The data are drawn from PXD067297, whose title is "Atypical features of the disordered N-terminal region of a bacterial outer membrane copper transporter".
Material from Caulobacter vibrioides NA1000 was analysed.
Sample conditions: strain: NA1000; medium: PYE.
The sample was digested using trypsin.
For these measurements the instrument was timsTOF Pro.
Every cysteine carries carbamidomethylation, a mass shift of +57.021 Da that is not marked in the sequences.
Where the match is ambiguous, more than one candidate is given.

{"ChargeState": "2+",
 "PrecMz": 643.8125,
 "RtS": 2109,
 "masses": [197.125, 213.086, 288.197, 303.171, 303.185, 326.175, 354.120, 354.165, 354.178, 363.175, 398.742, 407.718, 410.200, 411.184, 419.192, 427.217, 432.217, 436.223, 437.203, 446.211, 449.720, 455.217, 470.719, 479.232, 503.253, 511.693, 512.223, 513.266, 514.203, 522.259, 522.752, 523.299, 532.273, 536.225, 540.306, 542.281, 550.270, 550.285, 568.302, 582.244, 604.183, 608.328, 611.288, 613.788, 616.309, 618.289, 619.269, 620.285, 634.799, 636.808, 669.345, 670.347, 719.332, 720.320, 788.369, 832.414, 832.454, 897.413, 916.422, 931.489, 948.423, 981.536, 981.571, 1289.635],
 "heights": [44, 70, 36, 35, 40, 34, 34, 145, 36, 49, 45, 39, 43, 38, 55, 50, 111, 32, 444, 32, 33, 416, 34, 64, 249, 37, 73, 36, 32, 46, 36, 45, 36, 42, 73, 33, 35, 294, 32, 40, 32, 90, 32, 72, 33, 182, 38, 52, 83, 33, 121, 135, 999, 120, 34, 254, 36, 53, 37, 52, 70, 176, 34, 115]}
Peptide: [Gln->pyro-Glu]-QLETITDAEQR - confident
Molecular formula: C53H87N15O22 | Calculated mass: 1285.6150 Da | Bonds covered: 6 of 10 | Source protein: HEAT repeat domain-containing protein (CCNA_02636, A0A0H3CB19) | Taxon: Caulobacter vibrioides | Order not shown by the fragments: Q1-E3, E9-R11
Peak assignments:
m/z 432.217: y3
m/z 503.253: y4
m/z 618.289: y5
m/z 719.332: y6
m/z 832.414: y7
m/z 354.165: b3
m/z 455.217: b4
m/z 568.302: b5
m/z 669.345: b6
m/z 916.422: y8-NH3
m/z 522.752: y9-H2O++
m/z 437.203: b4-H2O
m/z 550.285: b5-H2O
m/z 197.125: a2
m/z 326.175: a3
m/z 427.217: a4
m/z 540.306: a5
m/z 634.799: parent-H2O++